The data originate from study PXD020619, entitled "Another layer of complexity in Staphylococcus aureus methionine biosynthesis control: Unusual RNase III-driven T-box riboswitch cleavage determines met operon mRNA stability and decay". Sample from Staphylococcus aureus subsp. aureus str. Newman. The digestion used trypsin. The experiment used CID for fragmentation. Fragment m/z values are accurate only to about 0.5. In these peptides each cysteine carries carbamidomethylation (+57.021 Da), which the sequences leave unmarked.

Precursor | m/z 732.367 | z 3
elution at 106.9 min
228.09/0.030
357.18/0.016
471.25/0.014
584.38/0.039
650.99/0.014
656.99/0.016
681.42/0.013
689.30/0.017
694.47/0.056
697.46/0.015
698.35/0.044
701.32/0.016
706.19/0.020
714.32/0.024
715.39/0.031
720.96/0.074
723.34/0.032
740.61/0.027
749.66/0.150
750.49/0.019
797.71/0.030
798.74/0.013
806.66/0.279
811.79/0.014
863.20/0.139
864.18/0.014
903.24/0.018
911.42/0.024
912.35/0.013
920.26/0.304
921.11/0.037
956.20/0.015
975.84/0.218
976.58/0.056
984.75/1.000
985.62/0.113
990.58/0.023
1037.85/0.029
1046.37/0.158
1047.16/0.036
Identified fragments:
y13++	749.66
y14++	806.66
y15++	863.20
y16++	920.26
y17++	984.75
b2	228.09
b5	584.38
b6	698.35
y13-H2O++	740.61
y17-H2O++ or y17-NH3++	975.84
Proposed peptide: NIENLNPGDSVDHFFLVHK [probable]
Chemical formula: C99H147N27O30
Monoisotopic mass: 2194.0807 Da
Matched intensity: 70%
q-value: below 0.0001
Source protein: Cmp binding factor 1 (NWMN_1734, A0A0H3KHB0)
Taxon: Staphylococcus aureus
Order not shown by the fragments: N1-I2, P7-K19